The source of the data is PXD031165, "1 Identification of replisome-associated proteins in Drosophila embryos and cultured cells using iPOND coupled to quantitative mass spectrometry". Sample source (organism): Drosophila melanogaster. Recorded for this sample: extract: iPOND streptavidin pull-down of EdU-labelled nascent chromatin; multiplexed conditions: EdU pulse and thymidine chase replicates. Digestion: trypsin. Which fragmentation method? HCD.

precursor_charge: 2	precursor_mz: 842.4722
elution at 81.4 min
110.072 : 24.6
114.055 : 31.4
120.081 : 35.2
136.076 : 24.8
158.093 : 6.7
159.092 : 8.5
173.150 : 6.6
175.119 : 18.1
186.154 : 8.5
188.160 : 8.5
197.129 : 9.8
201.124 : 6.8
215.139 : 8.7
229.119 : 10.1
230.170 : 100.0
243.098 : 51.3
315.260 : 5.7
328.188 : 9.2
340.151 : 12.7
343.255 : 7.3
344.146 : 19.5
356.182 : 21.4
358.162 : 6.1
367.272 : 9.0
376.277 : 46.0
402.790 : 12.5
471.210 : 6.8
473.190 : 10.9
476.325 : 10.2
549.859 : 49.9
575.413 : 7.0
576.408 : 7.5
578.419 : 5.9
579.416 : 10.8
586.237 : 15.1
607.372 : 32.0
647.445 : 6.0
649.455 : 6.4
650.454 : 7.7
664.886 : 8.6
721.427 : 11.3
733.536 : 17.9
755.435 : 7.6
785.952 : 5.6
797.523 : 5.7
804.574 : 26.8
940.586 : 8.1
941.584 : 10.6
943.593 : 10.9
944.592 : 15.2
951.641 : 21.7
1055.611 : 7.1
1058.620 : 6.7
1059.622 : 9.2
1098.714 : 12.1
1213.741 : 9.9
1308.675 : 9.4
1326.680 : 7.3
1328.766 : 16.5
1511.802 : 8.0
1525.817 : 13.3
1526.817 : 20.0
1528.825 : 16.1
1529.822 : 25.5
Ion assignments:
376.28  y1 +K[TMT6plex]
733.54  y2 +K[TMT6plex]
804.57  y3 +A
951.64  y4 +F
1098.71  y5 +F
549.86  y5^2+
1213.74  y6 +D
607.37  y6^2+
1328.77  y7 +D
664.89  y7^2+
721.43  y8^2+ +L
785.95  y9^2+ +E
114.06  b1 +[Acetyl]-A
243.10  b2 +E
356.18  b3 +L
471.21  b4 +D
586.24  b5 +D
1308.68  b9
328.19  a3
201.12  LD-CO internal
229.12  LD internal
340.15  ELD-H2O internal
344.15  LDD internal
358.16  ELD internal
473.19  ELDD internal
120.08  imm. F
230.17  whole tag
Best candidate: [Acetyl]-AELDDFFAK[TMT6plex]K[TMT6plex] (99%)
PTMs: acetylation on the N-terminus, a TMT 6/10/11-plex tag on K9 and a TMT 6/10/11-plex tag on K10
Molecular formula: C73[13C]8H124N14[15N]2O22
Calculated mass: 1682.9285 Da
Share of listed intensity explained: 61%
Bonds covered: 9 of 9
Order taken from the database: none